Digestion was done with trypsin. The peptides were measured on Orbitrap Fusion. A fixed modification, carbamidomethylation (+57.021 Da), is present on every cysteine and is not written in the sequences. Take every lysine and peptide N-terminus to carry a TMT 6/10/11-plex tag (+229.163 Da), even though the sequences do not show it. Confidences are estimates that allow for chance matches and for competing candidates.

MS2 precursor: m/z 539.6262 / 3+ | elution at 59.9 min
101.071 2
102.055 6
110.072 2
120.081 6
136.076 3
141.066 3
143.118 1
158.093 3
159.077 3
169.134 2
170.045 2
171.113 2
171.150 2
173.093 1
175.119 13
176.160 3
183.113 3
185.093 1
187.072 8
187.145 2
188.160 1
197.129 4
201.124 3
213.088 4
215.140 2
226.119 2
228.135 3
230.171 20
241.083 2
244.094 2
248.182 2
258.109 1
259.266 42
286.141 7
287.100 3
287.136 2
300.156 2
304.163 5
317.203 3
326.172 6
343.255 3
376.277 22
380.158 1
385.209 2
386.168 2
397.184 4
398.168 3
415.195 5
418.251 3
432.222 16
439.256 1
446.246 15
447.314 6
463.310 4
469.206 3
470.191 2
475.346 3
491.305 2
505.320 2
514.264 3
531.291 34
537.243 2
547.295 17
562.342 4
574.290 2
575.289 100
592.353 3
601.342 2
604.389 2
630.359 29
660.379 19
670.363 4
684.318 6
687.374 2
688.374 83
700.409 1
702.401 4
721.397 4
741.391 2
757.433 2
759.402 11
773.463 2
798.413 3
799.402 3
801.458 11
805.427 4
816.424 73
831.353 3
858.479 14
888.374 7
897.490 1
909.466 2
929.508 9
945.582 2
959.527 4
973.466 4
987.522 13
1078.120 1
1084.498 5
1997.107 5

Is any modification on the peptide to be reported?
None.

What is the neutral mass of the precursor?
With 1.00728 as the proton mass, (m/z − 1.00728) × 3 = 1615.857 Da.

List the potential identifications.
SEELIGEVVQER
Certainty: 99%

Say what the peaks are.
175.119 (y1+ +R), 304.163 (y2+ +E), 432.222 (y3+ +Q), 531.291 (y4+ +V), 630.359 (y5+ +V), 759.402 (y6+ +E), 816.424 (y7+ +G), 929.508 (y8+ +I), 317.203 (b1+ +S), 446.246 (b2+ +E), 575.289 (b3+ +E), 688.374 (b4+ +L), 801.458 (b5+ +I), 858.479 (b6+ +G), 987.522 (b7+ +E), 158.093 (y1-NH3+), 287.136 (y2-NH3+), 415.195 (y3-NH3+), 514.264 (y4-NH3+), 741.391 (y6-H2O+), 798.413 (y7-H2O+), 799.402 (y7-NH3+), 670.363 (b4-H2O+), 418.251 (a2+), 547.295 (a3+), 660.379 (a4+), 773.463 (a5+), 959.527 (a7+), 143.118 (int(IG-CO)), 159.077 (int(GE-CO)), 171.113 (int(IG)), 187.072 (int(GE)), 228.135 (int(VQ)), 258.109 (int(QE)), 286.141 (int(GEV)), 300.156 (int(IGE)), 385.209 (int(GEVV)), 101.071 (Q immonium), 102.055 (E immonium), 230.171 (cleaved tag)

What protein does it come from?
Uncharacterized oxidoreductase YccK (yccK, P46905), residues 64 to 75.

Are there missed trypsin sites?
None were missed.

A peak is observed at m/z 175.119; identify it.
It is y1+ at m/z 175.119: the last residue (R), charge 1+.

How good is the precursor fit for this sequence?
A theoretical m/z of 539.6279 puts the error at -3.2 ppm.